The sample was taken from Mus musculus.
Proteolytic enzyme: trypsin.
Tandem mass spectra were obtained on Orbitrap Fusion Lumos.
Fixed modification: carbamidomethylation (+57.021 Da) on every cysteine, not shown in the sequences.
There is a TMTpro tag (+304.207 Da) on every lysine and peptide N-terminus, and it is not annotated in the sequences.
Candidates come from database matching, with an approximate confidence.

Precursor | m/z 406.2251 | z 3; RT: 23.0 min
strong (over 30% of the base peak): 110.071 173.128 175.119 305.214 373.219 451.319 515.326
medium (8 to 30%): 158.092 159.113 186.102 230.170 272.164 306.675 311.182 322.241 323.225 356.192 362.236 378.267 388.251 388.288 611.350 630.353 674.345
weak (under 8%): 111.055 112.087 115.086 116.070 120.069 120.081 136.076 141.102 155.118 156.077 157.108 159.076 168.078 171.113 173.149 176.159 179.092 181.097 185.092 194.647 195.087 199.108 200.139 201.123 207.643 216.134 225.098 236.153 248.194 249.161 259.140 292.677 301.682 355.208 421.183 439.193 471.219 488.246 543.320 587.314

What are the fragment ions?
110.071 (immonium H); 112.087 (immonium R-NH3); 157.108 (y1-H2O+); 158.092 (y1-NH3+); 171.113 (internal PT-CO); 175.119 (y1+); 181.097 (internal PT-H2O); 199.108 (internal PT); 225.098 (internal HS); 259.140 (y2-NH3+); 272.164 (b2++); 305.214 (intact tag); 306.675 (b3-H2O++); 355.208 (y3-H2O+); 356.192 (y3-NH3+); 373.219 (y3+); 378.267 (a1+); 439.193 (internal HSVD); 471.219 (y4-NH3+); 488.246 (y4+); 515.326 (a2+); 543.320 (b2+); 587.314 (y5+); 630.353 (b3+); 674.345 (y6+)

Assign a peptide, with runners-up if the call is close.
#1 THSVDPTR	almost certain, 99%